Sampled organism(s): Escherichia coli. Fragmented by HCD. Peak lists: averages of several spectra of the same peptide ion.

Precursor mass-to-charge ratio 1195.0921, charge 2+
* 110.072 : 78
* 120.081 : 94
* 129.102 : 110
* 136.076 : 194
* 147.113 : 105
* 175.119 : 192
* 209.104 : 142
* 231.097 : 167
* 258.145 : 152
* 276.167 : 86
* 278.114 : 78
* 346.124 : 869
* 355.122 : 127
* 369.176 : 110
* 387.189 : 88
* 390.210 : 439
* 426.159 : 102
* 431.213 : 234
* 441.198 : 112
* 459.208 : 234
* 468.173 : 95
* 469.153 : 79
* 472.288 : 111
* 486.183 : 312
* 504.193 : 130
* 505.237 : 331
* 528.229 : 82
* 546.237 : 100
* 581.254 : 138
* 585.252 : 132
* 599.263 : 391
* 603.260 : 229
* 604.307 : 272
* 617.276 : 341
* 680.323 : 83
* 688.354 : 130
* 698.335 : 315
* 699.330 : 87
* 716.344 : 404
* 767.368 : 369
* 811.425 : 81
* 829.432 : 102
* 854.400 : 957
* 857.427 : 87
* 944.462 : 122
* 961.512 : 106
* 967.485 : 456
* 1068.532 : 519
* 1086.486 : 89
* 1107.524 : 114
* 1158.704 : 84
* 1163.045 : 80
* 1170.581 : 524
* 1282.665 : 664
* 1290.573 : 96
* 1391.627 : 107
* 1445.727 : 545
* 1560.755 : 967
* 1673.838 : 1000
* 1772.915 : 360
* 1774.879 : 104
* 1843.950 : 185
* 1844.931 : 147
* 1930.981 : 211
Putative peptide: TEDISAVIDYLTTLSYVDNTR (99%)
Chemical formula: C104H165N25O39 | Explained intensity: 77% | From protein: Uncharacterized protein YcjY (ycjY, P76049) | Organism: Escherichia coli
What each peak is:
- y14, 1673.838
- y13, 1560.755
- y7, 854.400
- b3, 346.124
- y11, 1282.665
- y12, 1445.727
- y9, 1068.532
- y8, 967.485
- y3, 390.210
- b7, 716.344
- b6-18, 599.263
- y6, 767.368
- y15, 1772.915
- b6, 617.276
- y4, 505.237
- b7-18, 698.335
- y5, 604.307
- a4, 431.213
- b4, 459.208
- y17, 1930.981
- immonium Y, 136.076
- y1, 175.119
- y16, 1843.950
- b2, 231.097
- SAV internal, 258.145
- y16 iso1, 1844.931
- a7, 688.354
- b9, 944.462
- b10, 1107.524
- b4-18, 441.198
- b8, 829.432
- b5, 546.237
- DISA internal, 387.189
- b7-18 iso1, 699.330
- y2, 276.167
- b5-18, 528.229
- b8-18, 811.425